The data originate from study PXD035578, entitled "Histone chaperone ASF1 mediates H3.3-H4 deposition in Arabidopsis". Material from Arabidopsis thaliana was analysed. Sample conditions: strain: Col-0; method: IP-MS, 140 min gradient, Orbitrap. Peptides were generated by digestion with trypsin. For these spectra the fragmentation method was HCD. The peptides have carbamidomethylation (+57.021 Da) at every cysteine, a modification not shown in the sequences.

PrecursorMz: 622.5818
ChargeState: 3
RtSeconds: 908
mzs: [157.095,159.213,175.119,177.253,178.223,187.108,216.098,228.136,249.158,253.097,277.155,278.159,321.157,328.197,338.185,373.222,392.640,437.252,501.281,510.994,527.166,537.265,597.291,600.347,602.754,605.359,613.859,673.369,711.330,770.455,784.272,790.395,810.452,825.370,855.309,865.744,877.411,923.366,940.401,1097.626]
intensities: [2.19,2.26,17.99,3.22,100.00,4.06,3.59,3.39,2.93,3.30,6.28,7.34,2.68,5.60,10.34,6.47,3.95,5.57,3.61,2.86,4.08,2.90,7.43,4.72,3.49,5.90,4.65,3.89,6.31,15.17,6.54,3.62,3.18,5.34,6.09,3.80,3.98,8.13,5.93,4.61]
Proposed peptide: NCDHQEAADNNCVYR
Certainty: 0.99
Mods: only the fixed ones
Matched intensity: 29%
Bond coverage: 10 of 14
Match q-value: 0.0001
Stretches of unproven order: N1-H4, Q5-E6
Annotated peaks: y1+ = 175.119, y2-NH3+ = 321.157, y2+ = 338.185, b6++ = 392.640, y3+ = 437.252, b4+ = 527.166, y4+ = 597.291, y5+ = 711.330, b6+ = 784.272, y6+ = 825.370, b7+ = 855.309, y7-NH3+ = 923.366, y7+ = 940.401